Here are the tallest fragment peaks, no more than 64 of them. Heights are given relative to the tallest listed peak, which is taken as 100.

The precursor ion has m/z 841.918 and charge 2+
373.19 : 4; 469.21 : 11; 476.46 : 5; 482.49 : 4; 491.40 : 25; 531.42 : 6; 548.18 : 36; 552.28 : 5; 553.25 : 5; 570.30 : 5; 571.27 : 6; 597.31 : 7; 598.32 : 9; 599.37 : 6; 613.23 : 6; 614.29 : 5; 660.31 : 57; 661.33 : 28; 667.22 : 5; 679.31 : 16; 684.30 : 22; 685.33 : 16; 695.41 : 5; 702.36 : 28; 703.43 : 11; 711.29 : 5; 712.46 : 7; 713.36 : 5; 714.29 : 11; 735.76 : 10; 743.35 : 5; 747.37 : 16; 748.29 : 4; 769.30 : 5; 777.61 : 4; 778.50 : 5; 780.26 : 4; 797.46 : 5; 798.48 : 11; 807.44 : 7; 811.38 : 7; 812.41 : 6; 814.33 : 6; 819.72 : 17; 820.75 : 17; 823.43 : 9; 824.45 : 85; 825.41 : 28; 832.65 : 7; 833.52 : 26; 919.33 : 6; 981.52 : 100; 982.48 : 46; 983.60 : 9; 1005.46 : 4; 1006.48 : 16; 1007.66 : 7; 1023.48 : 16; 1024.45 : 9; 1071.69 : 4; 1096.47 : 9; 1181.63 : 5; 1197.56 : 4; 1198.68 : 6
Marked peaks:
y5: 660.31
y6 +S: 747.37
y8 +PH: 981.52
y8 2+: 491.40
y9 +D: 1096.47
y10 +T: 1197.56
y12 2+ +LL: 712.46
b3 +QML: 373.19
b6 +LTD: 702.36
b9 +PHS: 1023.48
b4-NH3: 469.21
b5-NH3: 570.30
b6-H2O: 684.30
b9-H2O: 1005.46
b9-NH3: 1006.48
y5 isotope: 661.33
b6 isotope: 703.43
y6 isotope: 748.29
y8 isotope: 982.48
b9-NH3 isotope: 1007.66
b9 isotope: 1024.45
Putative IDs: {"QMLLTDPHSPPQYR": "99%"}
PTMs: none
Molecular formula: C74H115N21O22S
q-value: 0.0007
From protein: Peptidase, M13 (Neprilysin) family (MXAN_3160, Q1D7L0)
Precursor neutral mass: 1681.821 Da

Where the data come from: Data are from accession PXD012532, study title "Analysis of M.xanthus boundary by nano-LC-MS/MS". Species: Myxococcus xanthus DK 1622. Conditions of this sample: strain: DK1622; material: colony cells from interaction zone; medium: CTT agar (1.5%); pairing: wild type with wild type (non-boundary); genotype: wild type. Cleavage enzyme: trypsin. Acquisition: CID on LTQ Orbitrap Velos. Low-resolution MS/MS; allow 0.5 m/z on fragment masses.